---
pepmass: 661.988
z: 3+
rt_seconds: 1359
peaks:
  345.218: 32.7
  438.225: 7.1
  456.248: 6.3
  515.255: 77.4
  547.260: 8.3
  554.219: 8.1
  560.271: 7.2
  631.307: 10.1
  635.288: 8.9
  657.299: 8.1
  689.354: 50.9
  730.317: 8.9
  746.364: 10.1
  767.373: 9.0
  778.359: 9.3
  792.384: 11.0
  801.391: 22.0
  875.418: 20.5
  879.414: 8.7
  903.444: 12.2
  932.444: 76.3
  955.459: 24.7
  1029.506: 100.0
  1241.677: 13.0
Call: VQKYEGSYPGWSQEPTK
Conf.: probable
Calculated monoisotopic mass: 1982.9374 Da | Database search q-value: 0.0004 | Observed mass: 1982.942 Da | Stretches of unproven order: V1-S7, S12-E14, P15-K17
Annotation: 345.218 -> y3+ | 689.354 -> y6+ | 875.418 -> y7+ | 932.444 -> y8+ | 1029.506 -> y9+ | 515.255 -> y9++ | 792.384 -> b7+ | 955.459 -> b8+ | 456.248 -> y4-H2O+ | 631.307 -> b5-NH3+

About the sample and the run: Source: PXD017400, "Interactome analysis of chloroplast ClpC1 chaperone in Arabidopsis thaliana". The sample under study is from Arabidopsis thaliana. In vivo substrate trapping of the chloroplast chaperone CLPC1 in Arabidopsis thaliana. Rosette leaf extracts from plants expressing STREPII-tagged CLPC1 wild type or a Walker B trap mutant were affinity purified and analysed by gel-slice LC-MS/MS to find enriched interactors. Strep-Tactin XT affinity purification, SDS-PAGE, 6 gel slices per lane, in-gel trypsin digestion, nanoLC C18 100 min gradient, Q Exactive data-dependent MS/MS. Experimental condition: material: rosette leaf, StrepTactin affinity eluate. Digestion: trypsin. Spectra were acquired on Q Exactive.